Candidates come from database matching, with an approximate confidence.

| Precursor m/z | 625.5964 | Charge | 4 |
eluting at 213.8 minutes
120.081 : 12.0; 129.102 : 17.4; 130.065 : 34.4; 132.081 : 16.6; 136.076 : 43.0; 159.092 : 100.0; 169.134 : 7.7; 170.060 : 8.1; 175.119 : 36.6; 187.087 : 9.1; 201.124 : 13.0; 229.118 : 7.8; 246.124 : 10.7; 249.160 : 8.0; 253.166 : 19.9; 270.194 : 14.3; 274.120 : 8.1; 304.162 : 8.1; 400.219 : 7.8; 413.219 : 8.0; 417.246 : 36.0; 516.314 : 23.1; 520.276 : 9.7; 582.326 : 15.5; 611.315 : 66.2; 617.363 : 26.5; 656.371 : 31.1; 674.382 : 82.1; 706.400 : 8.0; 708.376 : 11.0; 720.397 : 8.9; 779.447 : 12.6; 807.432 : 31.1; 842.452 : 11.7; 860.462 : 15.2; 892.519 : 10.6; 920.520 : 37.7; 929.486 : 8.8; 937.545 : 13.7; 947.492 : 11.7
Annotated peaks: 136.08 is immonium Y, 159.09 is immonium W, 175.12 is y1, 201.12 is internal-LS, 229.12 is internal-DL, 246.12 is internal-SW-CO, 253.17 is b2-NH3, 270.19 is b2, 274.12 is internal-SW, 304.16 is y2, 400.22 is y3-NH3, 417.25 is y3, 516.31 is y4, 520.28 is internal-KDLY, 582.33 is b10^2, 611.32 is b5, 617.36 is y5, 656.37 is y6-H2O, 674.38 is y6, 708.38 is b6, 720.40 is b12^2, 779.45 is a7, 807.43 is b7, 842.45 is y7-H2O, 860.46 is y7, 920.52 is b8, 929.49 is y8-H2O, 947.49 is y8
Top hit: LRPEDPVLKDLYLSWGTVLER (confidence 99%)
Chemical formula: C115H183N29O33; Cleavages seen: 15 of 20; From protein: Gem-associated protein 5 (GEMIN5, Q8TEQ6); Position in protein: 1015-1035; Protein's organism: Homo sapiens

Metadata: The biological material was derived from Homo sapiens. Recorded for this sample: strain: ZR-75-1; material: cultured breast cancer cells; health: breast carcinoma cell line; method: label-free LC-MS/MS, Q Exactive. The digesting enzyme was trypsin. Ion dissociation was performed by HCD.